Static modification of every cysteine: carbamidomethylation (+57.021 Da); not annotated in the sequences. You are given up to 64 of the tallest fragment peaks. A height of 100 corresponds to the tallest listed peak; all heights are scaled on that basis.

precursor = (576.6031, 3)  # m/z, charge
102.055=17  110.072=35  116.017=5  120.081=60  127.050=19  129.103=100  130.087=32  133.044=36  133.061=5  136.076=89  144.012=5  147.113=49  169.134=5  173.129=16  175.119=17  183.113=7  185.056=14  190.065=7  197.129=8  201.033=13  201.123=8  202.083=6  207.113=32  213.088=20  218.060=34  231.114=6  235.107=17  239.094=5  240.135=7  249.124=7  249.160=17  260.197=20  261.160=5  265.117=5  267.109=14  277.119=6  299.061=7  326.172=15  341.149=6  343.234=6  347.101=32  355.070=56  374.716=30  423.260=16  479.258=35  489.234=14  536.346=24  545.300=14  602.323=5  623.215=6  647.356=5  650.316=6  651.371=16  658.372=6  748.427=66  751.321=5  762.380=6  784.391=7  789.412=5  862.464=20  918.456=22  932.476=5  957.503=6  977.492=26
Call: CGEFEKN[+0.9840]NPDLYLK
Conf.: good
Close rivals: CGEFEKNN[+0.9840]PDLYLK [speculative]
The peaks do not settle the modification site.
Modified residues: deamidation on N7
Theoretical neutral mass: 1726.7872 Da
Mass error: +0.1 ppm
Matched intensity: 62%
Bonds covered: 12 of 13
Source protein: Deoxyribonuclease TATDN1 (TATDN1, Q6P1N9)
Protein positions: 81-94
Precursor neutral mass: 1726.787 Da
Order not shown by the fragments: F4-E5
Ions assigned, assuming the first: 147.113 y(1)+ | 260.197 y(2)+ | 423.260 y(3)+ | 536.346 y(4)+ | 651.371 y(5)+ | 748.427 y(6)+ | 374.716 y(6)++ | 862.464 y(7)+ | 977.492 y(8)+ | 784.391 y(13)++ | 218.060 b(2)+ | 347.101 b(3)+ | 623.215 b(5)+ | 129.103 y(1)-H2O+ | 130.087 y(1)-NH3+ | 133.044 a(1)+ | 190.065 a(2)+ | 213.088 int. PD | 249.124 int. EF-CO | 277.119 int. EF | 326.172 int. PDL | 489.234 int. PDLY | 602.323 int. PDLYL | 102.055 Imm-E | 120.081 Imm-F | 136.076 Imm-Y

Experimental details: This one is from Homo sapiens. Recorded for this sample: material: cell line. The digesting enzyme was trypsin. Acquired with HCD fragmentation.